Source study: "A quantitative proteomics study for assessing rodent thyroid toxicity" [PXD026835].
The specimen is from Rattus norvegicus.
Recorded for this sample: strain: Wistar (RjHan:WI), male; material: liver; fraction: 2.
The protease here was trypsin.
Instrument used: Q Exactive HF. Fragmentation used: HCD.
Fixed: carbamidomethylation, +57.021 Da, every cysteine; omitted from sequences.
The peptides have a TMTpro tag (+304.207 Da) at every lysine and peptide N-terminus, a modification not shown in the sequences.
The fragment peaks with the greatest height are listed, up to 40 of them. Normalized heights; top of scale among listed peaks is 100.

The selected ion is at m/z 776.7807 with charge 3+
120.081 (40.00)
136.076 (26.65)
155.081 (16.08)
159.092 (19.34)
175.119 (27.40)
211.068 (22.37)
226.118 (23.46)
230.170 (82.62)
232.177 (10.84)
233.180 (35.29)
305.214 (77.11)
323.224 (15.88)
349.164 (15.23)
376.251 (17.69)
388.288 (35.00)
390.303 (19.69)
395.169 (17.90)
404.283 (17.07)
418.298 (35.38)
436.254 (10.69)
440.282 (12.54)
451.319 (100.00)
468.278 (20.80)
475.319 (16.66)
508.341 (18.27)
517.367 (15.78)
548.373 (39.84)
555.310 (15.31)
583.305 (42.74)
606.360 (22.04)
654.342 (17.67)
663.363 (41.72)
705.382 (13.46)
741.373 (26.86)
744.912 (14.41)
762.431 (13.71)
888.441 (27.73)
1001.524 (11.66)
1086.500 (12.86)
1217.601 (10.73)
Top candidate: YDASFITDEVKK
Certainty: 99%
Theoretical neutral mass: 2327.3194 Da; Mass error: +0.4 ppm; Explained intensity: 41%; Source protein: Microsomal triglyceride transfer protein large subunit (Mttp, D4A1W8); Position in protein: 511-522; Precursor neutral mass: 2327.320 Da; Order not shown by the fragments: T7-D8, E9-K11
Assignments: 120.081 = imm F, 136.076 = imm Y, 305.214 = whole tag, 440.282 = a1, 451.319 = y1, 468.278 = b1, 555.310 = a2, 583.305 = b2, 654.342 = b3, 741.373 = b4, 888.441 = b5, 1001.524 = b6, 1217.601 = b8